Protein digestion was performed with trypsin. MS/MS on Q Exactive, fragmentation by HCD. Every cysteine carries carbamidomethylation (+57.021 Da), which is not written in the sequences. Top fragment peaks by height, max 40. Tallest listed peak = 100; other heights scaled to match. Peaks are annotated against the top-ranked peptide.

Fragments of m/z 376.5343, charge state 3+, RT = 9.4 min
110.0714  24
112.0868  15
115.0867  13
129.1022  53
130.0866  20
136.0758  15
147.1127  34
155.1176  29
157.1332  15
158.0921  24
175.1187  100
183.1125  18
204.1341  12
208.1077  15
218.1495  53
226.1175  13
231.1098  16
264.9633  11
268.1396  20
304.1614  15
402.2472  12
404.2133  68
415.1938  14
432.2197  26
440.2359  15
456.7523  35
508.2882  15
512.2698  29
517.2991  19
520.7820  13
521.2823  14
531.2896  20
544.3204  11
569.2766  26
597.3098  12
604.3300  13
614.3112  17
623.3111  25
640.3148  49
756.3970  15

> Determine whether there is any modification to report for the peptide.
Modifications to report: none.

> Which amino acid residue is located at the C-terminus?
The residue is arginine (R).

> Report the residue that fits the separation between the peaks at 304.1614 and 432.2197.
Between the peaks lies a gap of 128.0583, matching glutamine (Q), for which the residue mass is 128.0586.

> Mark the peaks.
imm(R-NH3) (112.09) | y1-NH3 (158.09) | y1 (175.12) | y2 (304.16) | y3-NH3 (415.19) | y3 (432.22) | y7 2+ (456.75) | y8-NH3 2+ (512.27) | y8 2+ (520.78) | y8 2+ isotope (521.28) | y4 (531.29) | b5 (597.31) | y6 (756.40)

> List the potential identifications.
{"SQRPQVQER": "99%"}

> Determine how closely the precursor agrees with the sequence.
Taking 376.5354 as the calculated m/z, the error equals -2.9 ppm.

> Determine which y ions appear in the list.
y1, y2, y3, y4, y6, y7 and y8.

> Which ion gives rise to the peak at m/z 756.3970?
At m/z 756.3970: y6, corresponding to the last 6 residues (PQVQER), charge 1+.